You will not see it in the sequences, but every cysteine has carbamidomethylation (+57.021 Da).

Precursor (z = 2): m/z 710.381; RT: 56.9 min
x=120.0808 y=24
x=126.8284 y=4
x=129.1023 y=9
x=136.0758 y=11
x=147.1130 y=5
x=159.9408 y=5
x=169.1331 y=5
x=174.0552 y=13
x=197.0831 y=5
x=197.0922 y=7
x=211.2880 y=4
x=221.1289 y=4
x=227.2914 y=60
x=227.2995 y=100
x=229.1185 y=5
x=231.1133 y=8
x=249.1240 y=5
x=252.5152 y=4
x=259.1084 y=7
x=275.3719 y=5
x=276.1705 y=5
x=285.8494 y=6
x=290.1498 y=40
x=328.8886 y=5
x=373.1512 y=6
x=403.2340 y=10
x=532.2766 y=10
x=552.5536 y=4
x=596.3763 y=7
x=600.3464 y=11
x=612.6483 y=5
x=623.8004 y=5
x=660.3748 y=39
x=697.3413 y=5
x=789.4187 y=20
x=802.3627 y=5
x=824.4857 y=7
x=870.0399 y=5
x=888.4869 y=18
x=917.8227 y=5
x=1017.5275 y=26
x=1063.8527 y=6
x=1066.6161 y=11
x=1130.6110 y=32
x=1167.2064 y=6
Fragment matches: 129.1023 is y_1-H2O; 147.1130 is y_1; 290.1498 is b_2; 403.2340 is b_3; 532.2766 is b_4; 596.3763 is y_6-CH4SO; 660.3748 is y_6; 789.4187 is y_7; 824.4857 is y_8-CH4SO; 888.4869 is y_8; 1017.5275 is y_9; 1066.6161 is y_10-CH4SO; 1130.6110 is y_10
Likeliest peptide: VW(kyn)LEVEPVGM(ox)LK
ID confidence: fair, 80%
Close rivals: VW(kyn)LEVEP(ox)VGMLK (speculative, 5%)

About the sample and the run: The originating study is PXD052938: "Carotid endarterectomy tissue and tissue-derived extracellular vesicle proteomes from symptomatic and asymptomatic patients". Species sampled: Homo sapiens. Digestion was done with trypsin. MS2 spectra: HCD, acquired on Orbitrap Exploris 480.